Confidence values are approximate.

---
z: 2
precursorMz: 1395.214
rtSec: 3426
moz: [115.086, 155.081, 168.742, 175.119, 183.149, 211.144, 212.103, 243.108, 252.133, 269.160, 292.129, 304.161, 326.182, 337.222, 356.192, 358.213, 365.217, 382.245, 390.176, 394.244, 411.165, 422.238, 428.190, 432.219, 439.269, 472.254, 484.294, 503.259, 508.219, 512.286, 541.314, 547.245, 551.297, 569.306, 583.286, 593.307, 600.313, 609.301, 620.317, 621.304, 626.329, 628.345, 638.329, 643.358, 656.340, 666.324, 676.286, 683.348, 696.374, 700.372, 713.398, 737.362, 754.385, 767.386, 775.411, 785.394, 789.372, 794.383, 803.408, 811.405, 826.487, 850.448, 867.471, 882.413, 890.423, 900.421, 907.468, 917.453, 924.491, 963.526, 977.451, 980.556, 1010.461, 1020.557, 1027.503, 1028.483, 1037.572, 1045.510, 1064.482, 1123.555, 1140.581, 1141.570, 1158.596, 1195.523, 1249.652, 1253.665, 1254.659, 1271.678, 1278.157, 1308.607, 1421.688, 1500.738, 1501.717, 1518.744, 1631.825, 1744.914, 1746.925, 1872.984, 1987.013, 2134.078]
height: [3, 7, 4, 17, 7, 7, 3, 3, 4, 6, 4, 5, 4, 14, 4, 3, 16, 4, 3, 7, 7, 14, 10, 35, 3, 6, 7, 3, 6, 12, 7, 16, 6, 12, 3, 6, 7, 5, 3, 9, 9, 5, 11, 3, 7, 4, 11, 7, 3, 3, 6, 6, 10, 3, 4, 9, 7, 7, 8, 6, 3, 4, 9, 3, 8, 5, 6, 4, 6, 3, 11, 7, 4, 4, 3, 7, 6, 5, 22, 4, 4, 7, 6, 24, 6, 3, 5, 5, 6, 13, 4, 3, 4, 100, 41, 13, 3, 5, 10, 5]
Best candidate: SFGPGPLFNQILPLLMSSTLEDQER
Confidence: firm
Modifications: none | Chemical formula: C125H197N31O39S | Monoisotopic mass: 2788.4106 Da | Bond coverage: 20 of 24
Fragment matches: 155.081: int(GP); 175.119: y1; 183.149: int(PL-CO); 211.144: int(PL); 212.103: int(GPG); 243.108: int(NQ); 252.133: int(PGP); 292.129: b3; 304.161: y2; 356.192: int(NQI); 358.213: int(PLF); 365.217: int(PGPL); 390.176: int(FNQ); 428.190: b5-H2O; 432.219: y3; 472.254: int(PLFN); 503.259: int(LFNQ); 512.286: int(PGPLF); 547.245: y4; 600.313: int(PLFNQ); 626.329: int(PGPLFN); 628.345: a7; 638.329: b7-H2O; 656.340: b7; 676.286: y5; 713.398: int(PLFNQI); 775.411: a8; 785.394: b8-H2O; 789.372: y6; 803.408: b8; 890.423: y7; 900.421: b9-NH3; 917.453: b9; 977.451: y8; 1027.503: b10-H2O; 1028.483: b10-NH3; 1045.510: b10; 1064.482: y9; 1140.581: b11-H2O; 1141.570: b11-NH3; 1158.596: b11; 1195.523: y10; 1249.652: y22²⁺; 1253.665: b12-H2O; 1254.659: b12-NH3; 1271.678: b12; 1278.157: y23²⁺; 1308.607: y11; 1421.688: y12; 1500.738: y13-H2O; 1501.717: y13-NH3; 1518.744: y13; 1631.825: y14; 1744.914: y15; 1872.984: y16; 1987.013: y17; 2134.078: y18

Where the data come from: The sample was prepared from Prorocentrum donghaiense. Sample details: material: cells (field phytoplankton); setting: coastal sea, dinoflagellate bloom area; extract: tryptic peptides, high-pH reversed-phase fraction. Digestion of the proteins employed trypsin. Acquisition: HCD on Q Exactive HF.